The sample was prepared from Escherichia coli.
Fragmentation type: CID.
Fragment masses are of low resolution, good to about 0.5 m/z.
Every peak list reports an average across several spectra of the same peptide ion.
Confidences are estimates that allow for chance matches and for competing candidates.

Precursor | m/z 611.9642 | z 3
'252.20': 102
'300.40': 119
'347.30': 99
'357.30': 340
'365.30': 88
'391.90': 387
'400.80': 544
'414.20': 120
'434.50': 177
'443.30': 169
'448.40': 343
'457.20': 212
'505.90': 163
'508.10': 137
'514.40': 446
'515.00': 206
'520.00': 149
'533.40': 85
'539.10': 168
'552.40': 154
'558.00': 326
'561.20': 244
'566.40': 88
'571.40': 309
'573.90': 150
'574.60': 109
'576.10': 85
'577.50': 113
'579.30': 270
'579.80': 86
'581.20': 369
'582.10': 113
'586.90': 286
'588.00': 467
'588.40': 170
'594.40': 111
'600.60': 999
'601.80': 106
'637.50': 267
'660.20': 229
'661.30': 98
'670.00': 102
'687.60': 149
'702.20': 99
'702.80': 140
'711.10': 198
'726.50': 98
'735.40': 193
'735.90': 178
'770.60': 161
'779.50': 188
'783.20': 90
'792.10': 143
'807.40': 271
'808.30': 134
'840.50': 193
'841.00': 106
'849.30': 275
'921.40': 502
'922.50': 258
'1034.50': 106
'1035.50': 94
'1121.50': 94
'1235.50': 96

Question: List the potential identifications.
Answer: HNLPHNSLNFVFHGGSG
Estimated confidence: secure, 99%

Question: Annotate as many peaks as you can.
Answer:
* 400.80 = b7^2+
* 921.40 = y9
* 588.00 = b10^2+
* 514.40 = b9^2+
* 581.20 = b5-H2O or b16-H2O^3+
* 448.40 = b8-H2O^2+
* 357.30 = b6^2+
* 558.00 = b15^3+
* 849.30 = y16^2+
* 807.40 = y8
* 637.50 = b11^2+
* 922.50 = y9 M+1
* 561.20 = y6 or y11^2+
* 660.20 = y7
* 457.20 = b8^2+
* 711.10 = b12^2+
* 735.40 = y14^2+
* 779.50 = b13^2+
* 770.60 = b13-H2O^2+
* 792.10 = y15^2+
* 808.30 = y8 M+1
* 414.20 = y5
* 300.40 = b5^2+
* 1034.50 = y10
* 252.20 = b2
* 661.30 = y7 M+1
* 1235.50 = y12
* 1121.50 = y11
* 365.30 = b3

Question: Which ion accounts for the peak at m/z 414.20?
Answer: The ion observed at m/z 414.20 is y5. It represents the last 5 residues (HGGSG), charge 1+.

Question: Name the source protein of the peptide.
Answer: Fructose-bisphosphate aldolase class 2 (fbaA, P0AB71), residues 253 to 269.